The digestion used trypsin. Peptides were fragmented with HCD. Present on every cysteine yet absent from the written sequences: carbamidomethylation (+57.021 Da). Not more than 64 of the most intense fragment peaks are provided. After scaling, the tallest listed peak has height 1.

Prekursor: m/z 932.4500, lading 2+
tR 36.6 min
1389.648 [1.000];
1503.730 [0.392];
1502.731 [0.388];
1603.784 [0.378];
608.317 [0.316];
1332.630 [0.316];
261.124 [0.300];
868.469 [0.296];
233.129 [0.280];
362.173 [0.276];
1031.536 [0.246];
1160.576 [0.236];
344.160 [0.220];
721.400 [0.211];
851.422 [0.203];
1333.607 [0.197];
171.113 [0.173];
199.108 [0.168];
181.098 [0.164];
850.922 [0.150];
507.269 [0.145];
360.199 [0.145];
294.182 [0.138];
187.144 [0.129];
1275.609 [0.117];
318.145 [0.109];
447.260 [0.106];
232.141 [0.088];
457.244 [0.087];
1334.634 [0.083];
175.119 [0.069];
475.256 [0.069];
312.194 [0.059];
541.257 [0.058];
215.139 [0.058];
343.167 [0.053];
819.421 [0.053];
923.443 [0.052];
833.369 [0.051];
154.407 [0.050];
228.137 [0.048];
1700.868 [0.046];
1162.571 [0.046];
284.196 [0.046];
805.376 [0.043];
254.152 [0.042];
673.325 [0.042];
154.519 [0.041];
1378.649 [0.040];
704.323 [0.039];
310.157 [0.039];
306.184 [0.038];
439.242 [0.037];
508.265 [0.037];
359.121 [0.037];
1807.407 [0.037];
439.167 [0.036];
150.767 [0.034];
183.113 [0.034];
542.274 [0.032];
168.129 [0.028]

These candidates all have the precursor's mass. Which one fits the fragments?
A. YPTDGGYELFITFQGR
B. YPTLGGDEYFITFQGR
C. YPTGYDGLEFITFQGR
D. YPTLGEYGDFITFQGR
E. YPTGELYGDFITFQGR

B fits best.

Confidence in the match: firm
Ions assigned:
- y12, 1389.648
- y13 iso1, 1503.730
- y13, 1502.731
- y14, 1603.784
- y5, 608.317
- y11, 1332.630
- b2, 261.124
- y7, 868.469
- a2, 233.129
- b3, 362.173
- y8, 1031.536
- y9, 1160.576
- b3-H2O, 344.160
- y6, 721.400
- y15++ iso1, 851.422
- int. LG, 171.113
- int. PT, 199.108
- int. PT-H2O, 181.098
- y15++, 850.922
- y4, 507.269
- y3, 360.199
- int. PTL-H2O, 294.182
- int. TL-CO, 187.144
- y10, 1275.609
- a4, 447.260
- y2, 232.141
- b4-H2O, 457.244
- y1, 175.119
- b4, 475.256
- int. PTL, 312.194
- int. TL, 215.139
- precursor-H2O++, 923.443
- b8, 833.369
- int. LGG, 228.137
- a8, 805.376
- b7, 704.323
- int. GGDE, 359.121